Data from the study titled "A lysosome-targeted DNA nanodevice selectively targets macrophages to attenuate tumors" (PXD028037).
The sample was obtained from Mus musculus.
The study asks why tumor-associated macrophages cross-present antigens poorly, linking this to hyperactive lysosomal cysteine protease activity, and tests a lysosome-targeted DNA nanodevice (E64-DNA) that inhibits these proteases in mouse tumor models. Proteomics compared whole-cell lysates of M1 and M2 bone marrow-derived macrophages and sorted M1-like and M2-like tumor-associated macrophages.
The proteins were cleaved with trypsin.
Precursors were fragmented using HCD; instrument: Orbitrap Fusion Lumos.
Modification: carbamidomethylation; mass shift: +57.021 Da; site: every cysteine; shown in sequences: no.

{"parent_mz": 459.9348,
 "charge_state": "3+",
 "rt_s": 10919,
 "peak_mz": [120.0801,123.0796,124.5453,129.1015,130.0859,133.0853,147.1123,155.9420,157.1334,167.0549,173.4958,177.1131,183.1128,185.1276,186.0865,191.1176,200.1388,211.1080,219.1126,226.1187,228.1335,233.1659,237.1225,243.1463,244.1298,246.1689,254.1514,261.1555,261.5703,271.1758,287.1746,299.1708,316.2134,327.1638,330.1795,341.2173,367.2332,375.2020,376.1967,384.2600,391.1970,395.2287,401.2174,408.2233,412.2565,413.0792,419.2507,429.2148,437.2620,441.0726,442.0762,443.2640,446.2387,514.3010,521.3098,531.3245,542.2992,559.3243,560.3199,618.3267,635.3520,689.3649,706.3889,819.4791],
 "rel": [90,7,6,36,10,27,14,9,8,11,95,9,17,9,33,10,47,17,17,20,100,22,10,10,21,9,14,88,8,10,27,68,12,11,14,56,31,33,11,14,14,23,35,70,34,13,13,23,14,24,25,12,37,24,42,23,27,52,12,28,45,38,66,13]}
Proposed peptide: LNLAFIANLFNK (prob. 99%)
Theoretical neutral mass: 1376.7816 Da
Matched intensity: 66%
Protein's organism: Mus musculus
Observed mass: 1376.783 Da
Stretches of unproven order: L1-N2
Annotation: 228.13: b2 | 120.08: imm(F) | 261.16: y2 | 408.22: y3 | 299.17: int NLA | 706.39: y6 | 341.22: b3 | 559.32: b5 | 200.14: a2 | 635.35: y5 | 521.31: y4 | 689.36: y6-17 | 446.24: int NLAF | 129.10: y1-18 | 412.26: b4 | 186.09: int AN | 375.20: int NLF | 618.33: y5-17 | 542.30: b5-17 | 395.23: b4-17 | 244.13: y2-17 | 219.11: int AF | 211.11: b2-17 | 384.26: a4 | 147.11: y1 | 391.20: y3-17 | 819.48: y7 | 243.15: y2-18 | 130.09: y1-17 | 191.12: int AF-28 | 185.13: int LA | 157.13: int LA-28